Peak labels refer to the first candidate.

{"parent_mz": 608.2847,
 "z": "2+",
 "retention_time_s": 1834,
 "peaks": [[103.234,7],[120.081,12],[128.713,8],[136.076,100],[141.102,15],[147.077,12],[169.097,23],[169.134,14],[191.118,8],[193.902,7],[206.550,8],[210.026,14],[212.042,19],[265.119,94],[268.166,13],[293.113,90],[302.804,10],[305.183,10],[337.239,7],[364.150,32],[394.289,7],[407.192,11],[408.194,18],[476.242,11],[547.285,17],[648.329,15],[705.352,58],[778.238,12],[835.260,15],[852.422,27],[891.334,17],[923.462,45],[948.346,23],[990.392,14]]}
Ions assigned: [(120.08, "Imm-F"), (136.08, "Imm-Y"), (265.12, "a2"), (293.11, "b2"), (305.18, "y3"), (364.15, "b3"), (476.24, "y5"), (547.29, "y6"), (648.33, "y7"), (705.35, "y8"), (852.42, "y9"), (923.46, "y10")]
Interpretation: YEAFGTAGNASK
Match probability: 99%
PTMs: none; Precursor error: -1.6 ppm; Explained intensity: 64%; Cleavages seen: 7 of 11; Neutral mass: 1214.555 Da; Order taken from the database: Y1-E2, G8-N9, A10-K12

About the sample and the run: Peptides were produced with trypsin as the protease.